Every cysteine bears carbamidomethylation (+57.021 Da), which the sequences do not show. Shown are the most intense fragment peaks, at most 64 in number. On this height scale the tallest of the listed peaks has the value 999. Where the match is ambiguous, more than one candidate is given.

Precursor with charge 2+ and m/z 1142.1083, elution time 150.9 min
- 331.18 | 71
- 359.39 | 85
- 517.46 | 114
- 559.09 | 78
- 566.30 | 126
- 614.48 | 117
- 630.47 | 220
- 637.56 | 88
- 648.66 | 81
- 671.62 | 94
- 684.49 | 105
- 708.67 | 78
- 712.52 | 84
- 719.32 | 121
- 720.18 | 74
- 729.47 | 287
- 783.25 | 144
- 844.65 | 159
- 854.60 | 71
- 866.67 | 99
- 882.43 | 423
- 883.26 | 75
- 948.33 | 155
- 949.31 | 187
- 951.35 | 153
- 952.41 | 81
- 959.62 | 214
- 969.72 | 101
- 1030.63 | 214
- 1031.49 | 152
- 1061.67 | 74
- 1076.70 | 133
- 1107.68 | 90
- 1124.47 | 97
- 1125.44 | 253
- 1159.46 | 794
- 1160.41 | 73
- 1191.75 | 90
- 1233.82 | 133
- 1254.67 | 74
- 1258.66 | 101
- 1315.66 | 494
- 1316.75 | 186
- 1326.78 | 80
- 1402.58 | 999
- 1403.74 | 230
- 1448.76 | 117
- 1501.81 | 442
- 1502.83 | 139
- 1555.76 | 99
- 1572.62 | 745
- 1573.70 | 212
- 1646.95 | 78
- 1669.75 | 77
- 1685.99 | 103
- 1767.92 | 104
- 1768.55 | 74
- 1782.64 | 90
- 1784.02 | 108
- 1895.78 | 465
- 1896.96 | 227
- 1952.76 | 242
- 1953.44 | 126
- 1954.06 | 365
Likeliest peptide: [Gln->pyro-Glu]-QLQNVAAQDVSAFSQIVAVSPK
Confidence in the match: probable, 90%
Alternative assignments: n/a
Modifications: cyclisation to pyroglutamate on the N-terminus | Chemical formula: C101H163N27O33 | Calculated monoisotopic mass: 2282.1907 Da | Backbone bonds with an ion: 5 of 21 | Protein: HTH-type transcriptional regulatory protein TyrR (tyrR, P07604) | Location: 191-212 | Organism: Escherichia coli | Order not fixed by the main ion series: Q1-V5, A7-D9, S11-V19, S20-K22
Labelled peaks: 1315.66 -> y13-NH3, 1952.76 -> b19, 1316.75 -> y13-NH3 isotope, 951.35 -> b9, 1233.82 -> y12, 566.30 -> b5, 637.56 -> b6, 952.41 -> b9 isotope, 1646.95 -> y16, 331.18 -> y3

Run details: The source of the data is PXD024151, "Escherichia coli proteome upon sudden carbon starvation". Taxonomy: Escherichia coli. Conditions of this sample: material: cells. Proteins were digested with trypsin. Recorded with CID fragmentation (instrument: LTQ Orbitrap Elite). Low-resolution MS/MS; allow 0.5 m/z on fragment masses.